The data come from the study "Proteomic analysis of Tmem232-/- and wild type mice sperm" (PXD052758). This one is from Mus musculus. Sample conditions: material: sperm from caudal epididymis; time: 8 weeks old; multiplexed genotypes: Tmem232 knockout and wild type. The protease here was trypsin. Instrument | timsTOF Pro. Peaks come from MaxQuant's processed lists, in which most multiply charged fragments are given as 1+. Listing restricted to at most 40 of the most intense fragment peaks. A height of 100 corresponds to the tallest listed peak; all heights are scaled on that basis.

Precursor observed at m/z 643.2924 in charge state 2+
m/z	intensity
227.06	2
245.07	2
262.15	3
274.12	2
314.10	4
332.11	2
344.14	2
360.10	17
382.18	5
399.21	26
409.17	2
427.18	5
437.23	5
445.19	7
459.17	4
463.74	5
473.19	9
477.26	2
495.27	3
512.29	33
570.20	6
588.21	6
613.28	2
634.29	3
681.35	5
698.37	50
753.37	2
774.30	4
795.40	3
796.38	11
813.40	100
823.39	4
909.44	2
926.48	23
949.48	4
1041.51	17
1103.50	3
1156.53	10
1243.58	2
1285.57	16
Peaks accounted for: y2 +SR 262.15; y3 +H 399.21; y4 +L 512.29; y5 +W 698.37; y6 +D 813.40; y7 +I 926.48; y7²⁺ 463.74; y8 +D 1041.51; y9 +D 1156.53; b3 +(ac)-SDD 360.10; b4 +I 473.19; b5 +D 588.21; b6 +W 774.30; y3-NH3 382.18; y4-NH3 495.27; y5-NH3 681.35; y6-NH3 796.38; b2-H2O 227.06; b5-H2O 570.20; a3 332.11; a4 445.19; prec-H2O²⁺ 634.29; prec 1285.57; int. DDI 344.14; int. WLH 437.23; int. DDID 459.17
Top candidate: (ac)-SDDIDWLHSR (prob. 99%)
Mods: acetylation on the N-terminus
Chemical formula: C55H80N16O20
Theoretical neutral mass: 1284.5735 Da
Intensity explained: 90%
Bonds covered: 8 of 9
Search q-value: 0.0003
Measured neutral mass: 1284.570 Da